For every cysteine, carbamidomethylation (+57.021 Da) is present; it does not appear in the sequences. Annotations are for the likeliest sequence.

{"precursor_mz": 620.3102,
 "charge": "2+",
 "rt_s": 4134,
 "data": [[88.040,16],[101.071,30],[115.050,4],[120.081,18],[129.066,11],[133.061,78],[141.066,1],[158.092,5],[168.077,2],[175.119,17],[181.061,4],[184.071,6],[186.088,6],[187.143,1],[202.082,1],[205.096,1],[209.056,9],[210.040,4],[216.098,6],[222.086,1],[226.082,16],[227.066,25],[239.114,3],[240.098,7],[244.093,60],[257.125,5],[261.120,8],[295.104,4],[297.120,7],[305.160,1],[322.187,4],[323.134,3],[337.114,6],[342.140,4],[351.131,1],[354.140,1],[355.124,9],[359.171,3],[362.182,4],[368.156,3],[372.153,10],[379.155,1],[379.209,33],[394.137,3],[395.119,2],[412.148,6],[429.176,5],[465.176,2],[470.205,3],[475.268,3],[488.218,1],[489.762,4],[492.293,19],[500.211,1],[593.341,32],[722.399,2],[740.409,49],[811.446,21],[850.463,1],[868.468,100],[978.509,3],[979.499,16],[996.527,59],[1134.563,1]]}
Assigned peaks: 175.119 = y1 | 322.187 = y2 | 379.209 = y3 | 492.293 = y4 | 593.341 = y5 | 740.409 = y6 | 811.446 = y7 | 868.468 = y8 | 996.527 = y9 | 244.093 = b2 | 372.153 = b3 | 429.176 = b4 | 500.211 = b5 | 158.092 = y1-17 | 305.160 = y2-17 | 362.182 = y3-17 | 475.268 = y4-17 | 722.399 = y6-18 | 850.463 = y8-18 | 978.509 = y9-18 | 979.499 = y9-17 | 489.762 = y9-18^2 | 226.082 = b2-18 | 227.066 = b2-17 | 354.140 = b3-18 | 355.124 = b3-17 | 412.148 = b4-17 | 88.040 = a1 | 216.098 = a2 | 129.066 = internal GA | 186.088 = internal QG | 205.096 = internal GF | 257.125 = internal QQ | 101.071 = immonium Q | 120.081 = immonium F
Candidates, best first:
1) DQQGAFTIGFR 99%
Mods: none; Theoretical neutral mass: 1238.6044 Da; Intensity explained: 77%; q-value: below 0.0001; Stretches of unproven order: D1-Q2

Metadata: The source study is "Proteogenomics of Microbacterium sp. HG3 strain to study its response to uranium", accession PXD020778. Sample species: Microbacterium sp. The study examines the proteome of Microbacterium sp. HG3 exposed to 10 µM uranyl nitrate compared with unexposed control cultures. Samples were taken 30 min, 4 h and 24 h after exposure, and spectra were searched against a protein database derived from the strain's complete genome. Recorded for this sample: strain: HG3. The digest was prepared with trypsin. Spectra were acquired on Q Exactive HF.